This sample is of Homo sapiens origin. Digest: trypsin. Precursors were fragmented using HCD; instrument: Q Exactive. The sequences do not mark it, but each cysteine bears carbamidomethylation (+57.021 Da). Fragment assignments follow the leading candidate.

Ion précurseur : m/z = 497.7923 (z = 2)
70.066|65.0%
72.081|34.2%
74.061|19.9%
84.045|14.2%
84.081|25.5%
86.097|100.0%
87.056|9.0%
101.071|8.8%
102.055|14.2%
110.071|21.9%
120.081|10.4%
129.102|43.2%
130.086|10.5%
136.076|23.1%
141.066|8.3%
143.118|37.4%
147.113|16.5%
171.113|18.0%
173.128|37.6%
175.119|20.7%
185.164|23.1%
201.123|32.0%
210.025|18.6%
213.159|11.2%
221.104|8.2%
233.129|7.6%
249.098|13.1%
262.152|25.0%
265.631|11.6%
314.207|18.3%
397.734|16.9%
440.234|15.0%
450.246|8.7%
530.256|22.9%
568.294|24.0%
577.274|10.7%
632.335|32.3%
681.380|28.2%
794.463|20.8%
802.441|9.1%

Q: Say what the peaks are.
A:
m/z 175.119: y1 +R
m/z 440.234: y3 +HQ
m/z 568.294: y4 +Q
m/z 681.380: y5 +I
m/z 794.463: y6 +L
m/z 397.734: y6 2+
m/z 201.123: b2 +SL
m/z 314.207: b3 +L
m/z 173.128: a2
m/z 84.045: immonium Q-NH3
m/z 86.097: immonium L/I
m/z 101.071: immonium Q
m/z 110.071: immonium H

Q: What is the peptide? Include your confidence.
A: SLLIQHQR
Posterior probability: 0.99

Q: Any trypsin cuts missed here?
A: Missed sites: 0.

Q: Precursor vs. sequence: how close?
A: The error is -1.9 ppm, given a calculated m/z of 497.7933.